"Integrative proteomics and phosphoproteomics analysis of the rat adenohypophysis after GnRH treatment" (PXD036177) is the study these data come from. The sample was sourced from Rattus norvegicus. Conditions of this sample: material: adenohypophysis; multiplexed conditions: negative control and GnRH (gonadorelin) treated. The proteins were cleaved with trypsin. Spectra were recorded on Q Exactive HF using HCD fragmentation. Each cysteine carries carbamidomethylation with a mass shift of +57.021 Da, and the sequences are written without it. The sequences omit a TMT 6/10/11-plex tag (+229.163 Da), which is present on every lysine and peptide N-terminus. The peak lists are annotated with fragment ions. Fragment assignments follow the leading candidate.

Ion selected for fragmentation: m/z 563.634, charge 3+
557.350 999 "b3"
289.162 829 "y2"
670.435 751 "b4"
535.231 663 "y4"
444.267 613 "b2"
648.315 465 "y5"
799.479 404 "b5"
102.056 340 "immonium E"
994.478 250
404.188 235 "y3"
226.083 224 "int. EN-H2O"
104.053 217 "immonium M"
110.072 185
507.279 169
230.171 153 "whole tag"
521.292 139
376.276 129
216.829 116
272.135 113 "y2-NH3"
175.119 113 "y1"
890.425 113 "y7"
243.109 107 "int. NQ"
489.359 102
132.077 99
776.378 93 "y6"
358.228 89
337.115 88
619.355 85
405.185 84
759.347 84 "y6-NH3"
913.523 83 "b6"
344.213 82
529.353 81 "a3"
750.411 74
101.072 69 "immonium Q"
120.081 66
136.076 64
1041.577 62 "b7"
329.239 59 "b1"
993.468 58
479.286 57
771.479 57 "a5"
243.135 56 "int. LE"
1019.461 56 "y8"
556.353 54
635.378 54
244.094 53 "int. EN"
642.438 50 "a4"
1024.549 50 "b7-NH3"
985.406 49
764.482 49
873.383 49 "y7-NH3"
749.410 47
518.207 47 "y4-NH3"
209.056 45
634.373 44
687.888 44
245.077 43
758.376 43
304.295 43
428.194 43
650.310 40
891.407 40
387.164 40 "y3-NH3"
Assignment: VDILENQLMDNR
P(correct): 99%
Chemical formula: C68[13C]4H122N19[15N]O24S
Calculated mass: 1687.8766 Da
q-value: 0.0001
Measured neutral mass: 1687.880 Da
Residues the ladder does not order: none